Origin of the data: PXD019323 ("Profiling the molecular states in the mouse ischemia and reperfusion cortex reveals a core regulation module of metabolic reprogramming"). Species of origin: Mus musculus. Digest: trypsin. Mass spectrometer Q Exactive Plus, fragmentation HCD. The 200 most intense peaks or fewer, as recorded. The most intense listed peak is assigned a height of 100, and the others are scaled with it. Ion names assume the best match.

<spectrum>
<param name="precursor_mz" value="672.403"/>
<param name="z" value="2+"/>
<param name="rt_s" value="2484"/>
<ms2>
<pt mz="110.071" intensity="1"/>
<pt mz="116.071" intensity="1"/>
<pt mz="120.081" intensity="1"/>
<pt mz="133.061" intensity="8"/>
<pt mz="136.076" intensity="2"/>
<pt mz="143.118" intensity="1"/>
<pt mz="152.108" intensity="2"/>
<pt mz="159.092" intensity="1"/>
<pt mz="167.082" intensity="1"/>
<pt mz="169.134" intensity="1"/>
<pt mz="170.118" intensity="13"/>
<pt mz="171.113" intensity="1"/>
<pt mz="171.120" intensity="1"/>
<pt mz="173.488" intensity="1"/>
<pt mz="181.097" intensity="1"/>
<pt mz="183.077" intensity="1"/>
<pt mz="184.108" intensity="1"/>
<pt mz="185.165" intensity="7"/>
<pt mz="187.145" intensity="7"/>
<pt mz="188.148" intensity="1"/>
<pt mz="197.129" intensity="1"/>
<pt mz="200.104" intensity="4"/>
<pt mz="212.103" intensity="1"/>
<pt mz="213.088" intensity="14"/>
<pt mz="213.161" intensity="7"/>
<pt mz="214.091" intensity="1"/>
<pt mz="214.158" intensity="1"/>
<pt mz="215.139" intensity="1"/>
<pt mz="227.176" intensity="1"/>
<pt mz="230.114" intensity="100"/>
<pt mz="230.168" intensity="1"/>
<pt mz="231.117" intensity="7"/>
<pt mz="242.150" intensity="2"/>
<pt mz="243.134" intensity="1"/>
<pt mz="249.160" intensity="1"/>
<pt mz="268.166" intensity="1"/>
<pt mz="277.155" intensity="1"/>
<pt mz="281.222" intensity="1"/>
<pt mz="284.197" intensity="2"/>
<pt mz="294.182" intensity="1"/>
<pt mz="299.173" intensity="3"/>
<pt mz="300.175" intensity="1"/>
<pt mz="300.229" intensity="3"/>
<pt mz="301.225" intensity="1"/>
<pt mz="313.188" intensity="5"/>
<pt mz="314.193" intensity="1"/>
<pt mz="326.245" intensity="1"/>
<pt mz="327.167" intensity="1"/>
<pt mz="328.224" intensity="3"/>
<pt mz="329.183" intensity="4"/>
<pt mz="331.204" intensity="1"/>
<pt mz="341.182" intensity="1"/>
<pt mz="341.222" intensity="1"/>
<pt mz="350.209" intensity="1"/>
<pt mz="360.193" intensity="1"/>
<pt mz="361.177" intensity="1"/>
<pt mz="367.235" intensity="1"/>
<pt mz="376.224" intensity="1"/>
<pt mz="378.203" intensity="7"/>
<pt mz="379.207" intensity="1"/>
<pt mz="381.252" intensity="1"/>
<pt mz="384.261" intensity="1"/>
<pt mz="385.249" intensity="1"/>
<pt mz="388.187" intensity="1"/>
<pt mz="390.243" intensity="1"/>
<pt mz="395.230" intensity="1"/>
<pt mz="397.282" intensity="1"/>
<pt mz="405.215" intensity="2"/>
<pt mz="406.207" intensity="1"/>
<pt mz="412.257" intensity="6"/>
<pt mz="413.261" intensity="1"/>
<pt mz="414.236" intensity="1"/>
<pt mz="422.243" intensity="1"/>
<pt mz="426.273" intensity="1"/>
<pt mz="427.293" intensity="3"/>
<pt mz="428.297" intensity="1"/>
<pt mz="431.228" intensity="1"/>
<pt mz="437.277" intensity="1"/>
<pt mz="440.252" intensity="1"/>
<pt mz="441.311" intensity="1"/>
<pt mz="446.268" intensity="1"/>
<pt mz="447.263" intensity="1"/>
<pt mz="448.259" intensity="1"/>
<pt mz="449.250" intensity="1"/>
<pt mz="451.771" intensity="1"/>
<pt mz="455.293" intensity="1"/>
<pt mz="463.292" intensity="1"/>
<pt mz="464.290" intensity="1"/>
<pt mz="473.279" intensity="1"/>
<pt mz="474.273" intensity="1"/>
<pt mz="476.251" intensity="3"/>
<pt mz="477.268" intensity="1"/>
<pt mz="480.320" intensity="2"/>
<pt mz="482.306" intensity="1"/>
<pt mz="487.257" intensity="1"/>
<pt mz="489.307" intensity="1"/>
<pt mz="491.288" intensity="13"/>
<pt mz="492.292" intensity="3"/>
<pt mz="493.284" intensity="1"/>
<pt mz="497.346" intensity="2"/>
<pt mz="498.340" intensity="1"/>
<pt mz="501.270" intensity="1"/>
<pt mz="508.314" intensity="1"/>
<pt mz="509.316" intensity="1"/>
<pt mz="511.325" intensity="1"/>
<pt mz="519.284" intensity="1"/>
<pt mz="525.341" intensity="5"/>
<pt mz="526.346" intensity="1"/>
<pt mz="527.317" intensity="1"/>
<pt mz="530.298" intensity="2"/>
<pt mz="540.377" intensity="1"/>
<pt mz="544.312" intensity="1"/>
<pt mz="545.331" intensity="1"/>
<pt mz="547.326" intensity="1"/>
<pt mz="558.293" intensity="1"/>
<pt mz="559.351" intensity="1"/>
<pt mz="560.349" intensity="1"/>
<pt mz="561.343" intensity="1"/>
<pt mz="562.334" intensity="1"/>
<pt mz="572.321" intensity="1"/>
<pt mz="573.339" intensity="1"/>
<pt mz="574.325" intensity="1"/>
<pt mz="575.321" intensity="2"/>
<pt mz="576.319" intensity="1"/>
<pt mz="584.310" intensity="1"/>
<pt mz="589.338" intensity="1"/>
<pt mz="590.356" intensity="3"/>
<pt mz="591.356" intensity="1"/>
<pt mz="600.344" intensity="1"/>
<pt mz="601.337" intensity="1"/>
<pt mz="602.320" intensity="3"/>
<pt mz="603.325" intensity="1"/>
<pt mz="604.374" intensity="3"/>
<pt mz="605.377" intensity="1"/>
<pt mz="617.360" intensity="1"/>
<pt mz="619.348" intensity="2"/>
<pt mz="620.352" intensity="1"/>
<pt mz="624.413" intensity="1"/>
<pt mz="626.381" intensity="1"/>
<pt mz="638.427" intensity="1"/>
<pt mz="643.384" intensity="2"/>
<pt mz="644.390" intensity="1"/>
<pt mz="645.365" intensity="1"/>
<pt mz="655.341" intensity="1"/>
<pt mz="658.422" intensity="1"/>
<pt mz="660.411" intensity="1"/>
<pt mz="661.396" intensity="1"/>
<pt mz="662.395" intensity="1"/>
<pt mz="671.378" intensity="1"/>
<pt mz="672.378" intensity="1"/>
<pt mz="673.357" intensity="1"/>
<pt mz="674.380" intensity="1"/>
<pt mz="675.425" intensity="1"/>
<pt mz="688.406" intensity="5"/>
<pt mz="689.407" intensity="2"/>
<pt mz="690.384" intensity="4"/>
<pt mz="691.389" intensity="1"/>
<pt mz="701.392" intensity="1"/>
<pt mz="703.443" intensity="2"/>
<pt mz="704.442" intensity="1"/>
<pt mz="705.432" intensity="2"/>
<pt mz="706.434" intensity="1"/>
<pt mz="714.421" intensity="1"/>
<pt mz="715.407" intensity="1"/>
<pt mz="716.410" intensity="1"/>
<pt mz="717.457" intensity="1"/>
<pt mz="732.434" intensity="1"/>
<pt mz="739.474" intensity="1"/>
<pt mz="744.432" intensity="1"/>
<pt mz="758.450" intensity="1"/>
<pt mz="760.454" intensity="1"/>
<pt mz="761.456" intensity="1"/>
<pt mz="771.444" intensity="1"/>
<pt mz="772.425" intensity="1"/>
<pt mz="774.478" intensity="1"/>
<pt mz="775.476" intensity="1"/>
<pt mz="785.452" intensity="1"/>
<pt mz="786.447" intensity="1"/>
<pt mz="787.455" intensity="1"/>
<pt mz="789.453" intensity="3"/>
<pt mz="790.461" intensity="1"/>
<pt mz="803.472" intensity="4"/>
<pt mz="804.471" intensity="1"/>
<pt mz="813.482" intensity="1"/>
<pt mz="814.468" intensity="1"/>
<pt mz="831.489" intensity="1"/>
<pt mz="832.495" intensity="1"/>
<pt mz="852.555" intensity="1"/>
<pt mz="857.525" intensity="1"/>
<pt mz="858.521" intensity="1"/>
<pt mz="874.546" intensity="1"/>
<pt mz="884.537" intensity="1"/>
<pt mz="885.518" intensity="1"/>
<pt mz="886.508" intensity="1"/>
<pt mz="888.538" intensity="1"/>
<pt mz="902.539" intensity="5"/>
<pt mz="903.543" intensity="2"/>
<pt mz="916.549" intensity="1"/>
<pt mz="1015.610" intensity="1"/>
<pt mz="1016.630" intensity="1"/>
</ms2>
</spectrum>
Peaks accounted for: 133.061 y1, 230.114 y2, 329.183 y3, 213.161 b2, 284.197 b3, 412.257 b4, 525.341 b5, 688.406 b6, 902.539 b7, 451.771 b7++, 508.314 b8++, 212.103 y2-H2O, 213.088 y2-NH3, 395.230 b4-NH3, 885.518 b7-NH3, 185.165 a2, 384.261 a4, 497.346 a5, 660.411 a6, 874.546 a7, 143.118 int. VA-CO, 169.134 int. VP-CO, 171.113 int. VA, 197.129 int. VP, 200.104 int. AQ, 242.150 int. QL, 249.160 int. LY-CO, 277.155 int. LY, 299.173 int. VAQ, 300.229 int. K[+86.0368]I-CO, 313.188 int. AQL, 328.224 int. K[+86.0368]I, 350.209 int. YK[+86.0368]-CO, 378.203 int. YK[+86.0368], 405.215 int. QLY, 427.293 int. K[+86.0368]IV, 476.251 int. AQLY, 491.288 int. LYK[+86.0368], 590.356 int. YK[+86.0368]IV, 604.374 int. LYK[+86.0368]I, 619.348 int. QLYK[+86.0368], 136.076 Imm-Y, 214.091 y2-NH3 isotope, 231.117 y2 isotope, 300.175 int. VAQ isotope, 314.193 int. AQL isotope, 379.207 int. YK[+86.0368] isotope, 413.261 b4 isotope, 428.297 int. K[+86.0368]IV isotope, 492.292 int. LYK[+86.0368] isotope, 526.346 b5 isotope, 591.356 int. YK[+86.0368]IV isotope, 605.377 int. LYK[+86.0368]I isotope, 620.352 int. QLYK[+86.0368] isotope, 689.407 b6 isotope, 903.543 b7 isotope
Assignment: LVAQLYK[+86.0368]IVPN - 0.90
Modified residues: hydroxyisobutyrylation on K7
Monoisotopic mass: 1342.7860 Da
Protein: Citrate synthase, mitochondrial (Cs, Q9CZU6)
Position in protein: 376-386
Species: Mus musculus
Precursor neutral mass: 1342.791 Da
Cleavage: one end was not made by the enzyme